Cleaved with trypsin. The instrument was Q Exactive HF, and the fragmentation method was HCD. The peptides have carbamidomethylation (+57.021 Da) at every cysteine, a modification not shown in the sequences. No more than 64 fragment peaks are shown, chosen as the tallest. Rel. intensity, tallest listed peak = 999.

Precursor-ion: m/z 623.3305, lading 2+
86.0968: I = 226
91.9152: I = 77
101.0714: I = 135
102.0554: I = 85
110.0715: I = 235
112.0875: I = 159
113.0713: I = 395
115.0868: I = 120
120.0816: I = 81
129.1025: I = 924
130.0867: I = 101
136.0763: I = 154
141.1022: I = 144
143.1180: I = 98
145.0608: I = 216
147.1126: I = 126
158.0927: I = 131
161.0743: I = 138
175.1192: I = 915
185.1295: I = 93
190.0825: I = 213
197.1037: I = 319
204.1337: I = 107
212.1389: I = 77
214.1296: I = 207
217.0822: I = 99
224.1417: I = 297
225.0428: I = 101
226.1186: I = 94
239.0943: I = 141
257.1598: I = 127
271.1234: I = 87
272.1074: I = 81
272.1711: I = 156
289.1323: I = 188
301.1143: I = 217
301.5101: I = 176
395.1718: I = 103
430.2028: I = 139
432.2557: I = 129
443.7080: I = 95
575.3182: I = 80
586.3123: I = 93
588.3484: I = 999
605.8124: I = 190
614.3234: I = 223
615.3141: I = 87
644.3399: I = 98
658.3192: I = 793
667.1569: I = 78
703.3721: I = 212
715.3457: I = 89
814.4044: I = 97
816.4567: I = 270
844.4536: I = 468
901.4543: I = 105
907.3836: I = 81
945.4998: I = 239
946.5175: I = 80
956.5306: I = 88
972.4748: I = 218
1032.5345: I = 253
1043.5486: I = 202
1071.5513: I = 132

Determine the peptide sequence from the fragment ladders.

With a charge of 2+, the precursor at m/z 623.3305 amounts to 1244.646 Da as a neutral molecule.

y ladder as read from the C-terminus, with water plus a proton (19.018) as the base:
y1 175.1192: +156.1014 = R
y(n) 432.2557: +257.1365 = possibly E + K, or R + T (order not shown)
y(n) 588.3484: +156.0927 = possibly R, or G + V (order not shown)
y(n) 703.3721: +115.0237 = D
y(n) 816.4567: +113.0846 = L/I
y(n) 945.4998: +129.0431 = E
y(n) 1032.5345: +87.0347 = S
Step from the final y ion to the whole peptide (MH+): 213.12 = possibly G + R, or N + V (order not shown)

Starting from a proton (1.007), the b series reads from the N-terminus:
b2 214.1296: +213.1223 = possibly G + R, or N + V (order not shown)
b4 430.2028: +216.0732 = possibly D + T, or E + S (order not shown)
b6 658.3192: +228.1164 = possibly D + L/I, or E + V (order not shown)
b7 715.3457: +57.0265 = G
b8 814.4044: +99.0587 = V
b10 972.4748: +158.0704 = possibly A + S, or G + T (order not shown)
b11 1071.5513: +99.0765 = V
From the last b ion to the whole peptide (MH+, less water): 156.09 = R

What the steps support is [213.1223 Da]SELDGV[158.0704 Da]VR; they leave the rest open. Any L could be I.

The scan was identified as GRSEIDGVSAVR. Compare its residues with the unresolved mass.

Gap 213.1223 -> GR (213.123)
Gap 158.0704 -> SA (158.069)
Calculated mass 1244.647 Da; observed 1244.646 Da.

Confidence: 99%
Peak identities: 86.0968 imm. L/I, 102.0554 imm. E, 112.0875 imm. R-NH3, 158.0927 y1-NH3, 175.1192 y1, 197.1037 b2-NH3, 214.1296 b2, 217.0822 internal SE, 257.1598 y2-NH3, 430.2028 b4, 432.2557 y4, 586.3123 y11-NH3++, 588.3484 y6, 614.3234 parent-H2O++, 658.3192 b6, 703.3721 y7, 715.3457 b7, 814.4044 b8, 816.4567 y8, 945.4998 y9, 972.4748 b10, 1032.5345 y10, 1043.5486 a11, 1071.5513 b11